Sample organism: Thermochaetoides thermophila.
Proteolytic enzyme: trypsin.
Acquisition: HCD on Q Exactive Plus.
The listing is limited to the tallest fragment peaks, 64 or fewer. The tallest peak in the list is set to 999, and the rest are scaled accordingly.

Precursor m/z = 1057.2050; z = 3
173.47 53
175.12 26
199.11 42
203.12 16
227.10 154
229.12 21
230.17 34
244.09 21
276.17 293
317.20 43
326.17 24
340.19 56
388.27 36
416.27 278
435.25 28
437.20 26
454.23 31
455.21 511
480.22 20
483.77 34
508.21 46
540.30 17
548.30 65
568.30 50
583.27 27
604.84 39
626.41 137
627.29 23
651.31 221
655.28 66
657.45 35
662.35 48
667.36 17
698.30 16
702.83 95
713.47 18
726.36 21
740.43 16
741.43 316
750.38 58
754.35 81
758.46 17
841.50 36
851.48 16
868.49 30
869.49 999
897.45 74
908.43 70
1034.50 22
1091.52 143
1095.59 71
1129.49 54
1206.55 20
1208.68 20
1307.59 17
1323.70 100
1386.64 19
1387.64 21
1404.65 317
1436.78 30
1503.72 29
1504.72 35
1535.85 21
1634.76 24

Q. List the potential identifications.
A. [TMT6plex]-SVPLDQPELDLVMVPTDGHFVPYDTR - secure

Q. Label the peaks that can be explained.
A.
175.12  y1
276.17  y2
651.31  y5
750.38  y6
897.45  y7
1034.50  y8
1091.52  y9
1206.55  y10
1307.59  y11
1404.65  y12
702.83  y12^2
1503.72  y13
1634.76  y14
317.20  b1
416.27  b2
626.41  b4
741.43  b5
869.49  b6
1095.59  b8
1208.68  b9
1323.70  b10
1436.78  b11
1535.85  b12
1386.64  y12-H2O
1387.64  y12-NH3
851.48  b6-H2O
388.27  a2
841.50  a6
199.11  int PT
227.10  int PE
229.12  int LD
244.09  int DQ
326.17  int PLD
340.19  int PEL
454.23  int PLDQ
455.21  int PELD
508.21  int PTDGH
568.30  int PELDL
655.28  int PTDGHF
667.36  int PELDLV
230.17  tag ion
1504.72  y13 iso1

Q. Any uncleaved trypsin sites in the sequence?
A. No.